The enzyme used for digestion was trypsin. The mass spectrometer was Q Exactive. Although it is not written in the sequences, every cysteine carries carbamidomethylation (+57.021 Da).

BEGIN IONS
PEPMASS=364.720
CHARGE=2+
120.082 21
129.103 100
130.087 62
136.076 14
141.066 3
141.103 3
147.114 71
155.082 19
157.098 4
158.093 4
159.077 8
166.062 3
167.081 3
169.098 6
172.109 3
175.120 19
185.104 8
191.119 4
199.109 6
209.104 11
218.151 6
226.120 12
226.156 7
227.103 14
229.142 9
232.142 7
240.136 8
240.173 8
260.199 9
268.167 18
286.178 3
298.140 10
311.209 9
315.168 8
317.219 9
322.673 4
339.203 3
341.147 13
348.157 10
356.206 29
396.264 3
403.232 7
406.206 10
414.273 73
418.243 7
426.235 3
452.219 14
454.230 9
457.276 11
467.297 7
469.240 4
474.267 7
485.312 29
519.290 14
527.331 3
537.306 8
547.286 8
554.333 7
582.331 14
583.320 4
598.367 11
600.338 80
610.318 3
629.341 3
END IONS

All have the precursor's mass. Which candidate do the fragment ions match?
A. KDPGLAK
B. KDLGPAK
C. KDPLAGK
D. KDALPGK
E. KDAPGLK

E, namely KDAPGLK. Counting the matched b and y ions gives 5 for A, 5 for B, 4 for C, 6 for D and 9 for E.

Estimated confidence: very high
Interpreted peaks:
129.103: y1-H2O
600.338: y6
414.273: y4
147.114: y1
130.087: y1-NH3
356.206: p-NH3++
485.312: y5
155.082: internal-PG
268.167: internal-PGL
452.219: b5-NH3
582.331: b6
227.103: b2-NH3
341.147: internal-DAPG
226.120: b2-H2O
298.140: b3-NH3
260.199: y2
317.219: y3
315.168: b3
554.333: a6
169.098: internal-AP
583.320: y6-NH3
469.240: b5
339.203: internal-APGL
396.264: y4-H2O
141.103: internal-AP-CO